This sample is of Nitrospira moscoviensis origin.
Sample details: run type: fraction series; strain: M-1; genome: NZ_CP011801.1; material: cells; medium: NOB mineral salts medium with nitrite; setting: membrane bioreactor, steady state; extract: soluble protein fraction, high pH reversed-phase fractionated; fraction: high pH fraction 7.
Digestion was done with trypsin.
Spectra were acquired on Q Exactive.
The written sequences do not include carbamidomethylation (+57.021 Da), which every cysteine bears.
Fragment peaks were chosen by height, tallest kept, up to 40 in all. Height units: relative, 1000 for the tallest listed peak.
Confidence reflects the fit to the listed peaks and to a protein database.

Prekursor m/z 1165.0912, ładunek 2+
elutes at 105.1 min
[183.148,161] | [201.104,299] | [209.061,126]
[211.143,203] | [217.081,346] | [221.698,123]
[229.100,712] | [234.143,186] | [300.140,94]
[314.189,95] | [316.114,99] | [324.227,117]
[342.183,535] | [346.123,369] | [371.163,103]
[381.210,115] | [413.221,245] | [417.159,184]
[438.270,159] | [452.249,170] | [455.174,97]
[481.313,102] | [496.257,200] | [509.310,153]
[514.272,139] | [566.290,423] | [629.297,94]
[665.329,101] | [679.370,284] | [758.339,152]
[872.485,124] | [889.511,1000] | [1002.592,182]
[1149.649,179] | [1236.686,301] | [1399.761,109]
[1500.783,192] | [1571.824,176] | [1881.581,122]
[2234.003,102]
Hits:
- TDEAPMLATYSFLPIINAFSK, 0.99
Mass error: -1.4 ppm
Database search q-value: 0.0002
From protein: Isocitrate dehydrogenase [NADP] (idh, A0A0K2G8E9)
Neutral mass: 2328.168 Da
Residues the ladder does not order: T1-D2, P5-L7, P14-I15, S20-K21
Identified fragments:
int LP-CO 183.148
int PM-CO 201.104
int LP 211.143
b2 217.081
int PM 229.100
y2 234.143
int DEA 316.114
int LPI 324.227
int PML 342.183
b3 346.123
y3 381.210
int APML 413.221
b4 417.159
int PIIN 438.270
y4 452.249
y5 566.290
y6 679.370
b7 758.339
y8-NH3 872.485
y8 889.511
y9 1002.592
y10 1149.649
y11 1236.686
y12 1399.761
y13 1500.783
y14 1571.824